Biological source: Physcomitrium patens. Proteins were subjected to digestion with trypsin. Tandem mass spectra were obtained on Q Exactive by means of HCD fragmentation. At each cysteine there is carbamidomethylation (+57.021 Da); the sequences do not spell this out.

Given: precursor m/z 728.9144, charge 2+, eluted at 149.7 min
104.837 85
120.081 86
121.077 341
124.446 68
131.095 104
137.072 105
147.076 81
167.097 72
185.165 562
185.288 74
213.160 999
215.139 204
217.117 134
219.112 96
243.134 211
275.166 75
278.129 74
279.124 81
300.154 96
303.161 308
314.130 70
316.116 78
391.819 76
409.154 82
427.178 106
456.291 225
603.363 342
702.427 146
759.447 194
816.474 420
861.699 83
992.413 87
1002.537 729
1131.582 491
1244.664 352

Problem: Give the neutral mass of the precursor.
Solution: The calculation (m/z − 1.00728) × 2 returns 1455.814 Da.

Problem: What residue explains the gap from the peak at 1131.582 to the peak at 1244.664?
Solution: The gap comes to 113.082. The residue that fits is leucine or isoleucine (L/I), residue mass 113.084.

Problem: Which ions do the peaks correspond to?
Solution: 456.291 is y4 | 603.363 is y5 +F | 702.427 is y6 +V | 759.447 is y7 +G | 816.474 is y8 +G | 1002.537 is y10 +GE | 1131.582 is y11 +E | 1244.664 is y12 +I | 213.160 is b2 +LV | 185.165 is a2 | 215.139 is int. IE-CO | 243.134 is int. IE | 300.154 is int. IEG | 316.116 is int. EGE | 120.081 is imm(F)

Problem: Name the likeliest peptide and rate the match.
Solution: LVIEGEGGVFPIAR
Confidence: 0.99

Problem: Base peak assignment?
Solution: The peak at m/z 213.160 is the ion b2, which here means the first 2 residues (LV), charge 1+.

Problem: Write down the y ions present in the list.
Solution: y4, y5, y6, y7, y8, y10, y11 and y12.